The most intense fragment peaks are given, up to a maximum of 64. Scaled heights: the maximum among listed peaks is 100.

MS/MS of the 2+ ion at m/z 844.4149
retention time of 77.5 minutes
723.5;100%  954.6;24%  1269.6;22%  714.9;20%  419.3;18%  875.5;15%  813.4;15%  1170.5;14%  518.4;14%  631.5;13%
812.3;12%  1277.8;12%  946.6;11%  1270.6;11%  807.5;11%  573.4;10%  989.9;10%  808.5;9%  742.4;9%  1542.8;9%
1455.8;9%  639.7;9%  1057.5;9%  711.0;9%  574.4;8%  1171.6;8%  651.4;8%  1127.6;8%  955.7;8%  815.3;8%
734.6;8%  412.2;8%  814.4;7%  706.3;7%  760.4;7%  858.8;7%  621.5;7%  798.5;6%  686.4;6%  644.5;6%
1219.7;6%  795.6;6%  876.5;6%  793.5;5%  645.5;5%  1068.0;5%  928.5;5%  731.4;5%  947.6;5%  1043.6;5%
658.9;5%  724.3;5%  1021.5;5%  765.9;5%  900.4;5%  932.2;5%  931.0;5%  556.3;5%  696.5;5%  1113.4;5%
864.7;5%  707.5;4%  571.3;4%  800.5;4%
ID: (+27.99)-TLPEC(+57.02)LADEIVNASK - 0.75 / T(+27.99)LPEC(+57.02)LADEIVNASK - 0.10
The doubt is over which residue is modified.
Organism: Trypanosoma cruzi
Labelled peaks, assuming the first:
y4 419.3
y5 518.4
y6 631.5
y13^2+ 723.5
b6 742.4
y7 760.4
b7 813.4
b7 13C 814.4
y8 875.5
y8 13C 876.5
a8 900.4
y9 946.6
y9 13C 947.6
b9 1057.5
b10 1170.5
b10 13C 1171.6
y11 1219.7
b11 1269.6
b11 13C 1270.6

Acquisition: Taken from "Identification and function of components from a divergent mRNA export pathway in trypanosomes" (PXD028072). The sample was obtained from Trypanosoma cruzi Dm28c. Cleavage enzyme: trypsin. The data come from LTQ Orbitrap XL ETD. The fragment scans are low resolution (about ±0.5 m/z).